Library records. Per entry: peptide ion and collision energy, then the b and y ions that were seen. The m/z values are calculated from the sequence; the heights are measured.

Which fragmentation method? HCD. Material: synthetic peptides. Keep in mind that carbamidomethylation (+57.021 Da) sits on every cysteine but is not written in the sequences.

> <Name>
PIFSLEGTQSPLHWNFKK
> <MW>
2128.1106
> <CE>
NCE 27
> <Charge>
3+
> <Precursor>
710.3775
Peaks
• 147.113|175 [y1]
• 211.144|502 [b2]
• 275.208|36 [y2]
• 358.213|141 [b3]
• 445.245|71 [b4]
• 535.301|53 [y8²⁺]
• 536.319|44 [y4]
• 578.817|35 [y9²⁺]
• 687.371|56 [b6]
• 704.367|263 [b13²⁺]
• 721.881|208 [y12²⁺]
• 722.398|234 [y5]
• 786.402|244 [y13²⁺]
• 842.944|121 [y14²⁺]
• 859.457|89 [y6]
• 886.460|323 [y15²⁺]
• 959.994|999 [y16²⁺]
• 1016.536|164 [y17²⁺]
• 1156.626|71 [y9]
//

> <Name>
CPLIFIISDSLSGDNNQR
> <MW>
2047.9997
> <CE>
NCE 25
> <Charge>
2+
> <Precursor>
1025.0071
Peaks
• 371.175|594 [b3]
• 484.259|602 [b4]
• 531.263|113 [y4]
• 631.327|531 [b5]
• 703.312|182 [y6]
• 744.411|507 [b6]
• 790.344|324 [y7]
• 857.495|363 [b7]
• 990.460|126 [y9]
• 1105.487|133 [y10]
• 1192.519|999 [y11]
• 1305.603|806 [y12]
• 1418.687|404 [y13]
• 1565.755|770 [y14]
//

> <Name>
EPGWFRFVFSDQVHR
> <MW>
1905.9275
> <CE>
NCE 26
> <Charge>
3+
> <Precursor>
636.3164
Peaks
• 175.119|215 [y1]
• 227.103|23 [b2]
• 270.156|80 [y4²⁺]
• 312.178|268 [y2]
• 327.670|95 [y5²⁺]
• 371.186|252 [y6²⁺]
• 411.246|201 [y3]
• 444.720|383 [y7²⁺]
• 494.254|27 [y8²⁺]
• 510.259|33 [b8²⁺]
• 539.305|252 [y4]
• 645.839|286 [y10²⁺]
• 654.332|374 [y5]
• 719.373|999 [y11²⁺]
• 741.364|868 [y6]
• 812.413|120 [y12²⁺]
• 840.923|510 [y13²⁺]
• 866.915|31 [b14²⁺]
• 888.432|960 [y7]
• 889.450|381 [y14²⁺]
• 987.501|27 [y8]
//

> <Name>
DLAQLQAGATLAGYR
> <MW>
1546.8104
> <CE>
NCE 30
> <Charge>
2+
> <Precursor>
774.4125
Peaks
• 175.119|102 [y1]
• 229.118|536 [b2]
• 300.155|355 [b3]
• 338.182|20 [y2]
• 395.204|167 [y3]
• 428.214|361 [b4]
• 466.241|166 [y4]
• 504.267|7 [y10²⁺]
• 541.298|217 [b5]
• 560.809|23 [y11²⁺]
• 579.325|107 [y5]
• 624.838|7 [y12²⁺]
• 660.357|10 [y13²⁺]
• 669.357|59 [b6]
• 680.373|210 [y6]
• 740.394|76 [b7]
• 751.410|126 [y7]
• 797.415|8 [b8]
• 808.431|915 [y8]
• 868.452|9 [b9]
• 879.468|990 [y9]
• 1007.527|999 [y10]
• 1120.611|618 [y11]
• 1248.670|117 [y12]
• 1319.707|44 [y13]
//

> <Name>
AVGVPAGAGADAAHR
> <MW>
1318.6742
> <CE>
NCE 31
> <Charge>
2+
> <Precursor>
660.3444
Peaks
• 171.113|119 [b2]
• 175.119|29 [y1]
• 228.134|429 [b3]
• 312.178|12 [y2]
• 327.203|173 [b4]
• 383.215|12 [y3]
• 413.202|28 [y9²⁺]
• 424.255|7 [b5]
• 448.720|22 [y10²⁺]
• 454.252|82 [y4]
• 495.293|10 [b6]
• 497.247|895 [y11²⁺]
• 546.781|32 [y12²⁺]
• 552.314|2 [b7]
• 569.279|19 [y5]
• 575.292|19 [y13²⁺]
• 623.351|7 [b8]
• 624.826|4 [y14²⁺]
• 640.316|18 [y6]
• 697.338|90 [y7]
• 768.375|30 [y8]
• 825.396|108 [y9]
• 896.433|60 [y10]
• 993.486|999 [y11]
• 1092.554|3 [y12]
• 1145.570|3 [b14]
• 1149.576|27 [y13]
//